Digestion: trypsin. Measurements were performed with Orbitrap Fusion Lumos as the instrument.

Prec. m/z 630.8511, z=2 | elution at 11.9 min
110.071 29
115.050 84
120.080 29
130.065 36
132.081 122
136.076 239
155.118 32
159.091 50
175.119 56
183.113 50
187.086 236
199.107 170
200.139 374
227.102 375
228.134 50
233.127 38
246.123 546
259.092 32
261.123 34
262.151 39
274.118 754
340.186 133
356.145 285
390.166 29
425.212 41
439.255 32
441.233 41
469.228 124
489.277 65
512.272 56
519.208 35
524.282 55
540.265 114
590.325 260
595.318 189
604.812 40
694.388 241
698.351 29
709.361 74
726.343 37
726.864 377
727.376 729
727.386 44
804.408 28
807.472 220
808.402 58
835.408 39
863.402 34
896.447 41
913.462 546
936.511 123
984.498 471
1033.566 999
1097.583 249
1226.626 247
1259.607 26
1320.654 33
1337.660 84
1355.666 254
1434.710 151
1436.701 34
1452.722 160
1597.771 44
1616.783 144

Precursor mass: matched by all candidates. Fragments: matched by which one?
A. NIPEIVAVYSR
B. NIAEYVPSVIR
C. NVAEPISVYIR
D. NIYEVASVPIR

Which one? A, NIPEIVAVYSR. Tally of matched b and y ions: 10 for A, 3 for B, 1 for C and 3 for D.

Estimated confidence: 0.99
Peak annotations: imm. Y = 136.08; y1 = 175.12; a2 = 200.14; b2 = 228.13; y2 = 262.15; internal IPE = 340.19; y3 = 425.21; internal PEIV = 439.26; y4 = 524.28; y5 = 595.32; y6 = 694.39; y7 = 807.47; y8 = 936.51; y9 = 1033.57